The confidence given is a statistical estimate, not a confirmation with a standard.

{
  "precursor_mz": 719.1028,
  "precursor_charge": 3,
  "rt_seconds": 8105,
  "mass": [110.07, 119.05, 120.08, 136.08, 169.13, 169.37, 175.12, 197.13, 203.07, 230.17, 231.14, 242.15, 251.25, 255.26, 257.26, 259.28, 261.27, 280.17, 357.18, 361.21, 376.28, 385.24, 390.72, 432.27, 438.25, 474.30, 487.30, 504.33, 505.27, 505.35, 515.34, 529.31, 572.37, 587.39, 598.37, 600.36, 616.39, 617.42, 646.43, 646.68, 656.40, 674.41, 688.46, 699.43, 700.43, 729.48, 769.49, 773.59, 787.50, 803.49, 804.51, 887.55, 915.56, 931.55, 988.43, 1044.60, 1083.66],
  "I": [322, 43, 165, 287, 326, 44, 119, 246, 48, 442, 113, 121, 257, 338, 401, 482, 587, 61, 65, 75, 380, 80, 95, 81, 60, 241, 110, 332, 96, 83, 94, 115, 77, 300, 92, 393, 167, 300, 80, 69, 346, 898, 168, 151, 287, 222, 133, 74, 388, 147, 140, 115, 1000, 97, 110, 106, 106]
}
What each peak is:
376.28	y1 +K[+229.1629]
504.33	y2 +Q
617.42	y3 +I
688.46	y4 +A
803.49	y5 +D
931.55	y6 +Q
1044.60	y7 +L
361.21	b1 +[+229.1629]-M
474.30	b2 +L
587.39	b3 +L
674.41	b4 +S
787.50	b5 +L
915.56	b6 +Q
487.30	y2-NH3
656.40	b4-H2O
769.49	b5-H2O
169.13	internal PV-CO
197.13	internal PV
242.15	internal LQ
357.18	internal LQD
230.17	whole tag
Candidates:
  [+229.1629]-MLLSLQPVLQDAIQK[+229.1629] - 0.99
Molecular formula: C92[13C]8H173N21[15N]2O26S
Precursor mass error: +0.6 ppm
Cleavages seen: 13 of 14
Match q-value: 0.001
Order not shown by the fragments: P7-V8

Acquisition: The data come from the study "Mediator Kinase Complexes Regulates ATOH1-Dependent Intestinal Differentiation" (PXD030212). The material is from Mus musculus. Recorded for this sample: material: small intestinal organoids. Proteolytic enzyme: trypsin. MS used: Orbitrap Exploris 480.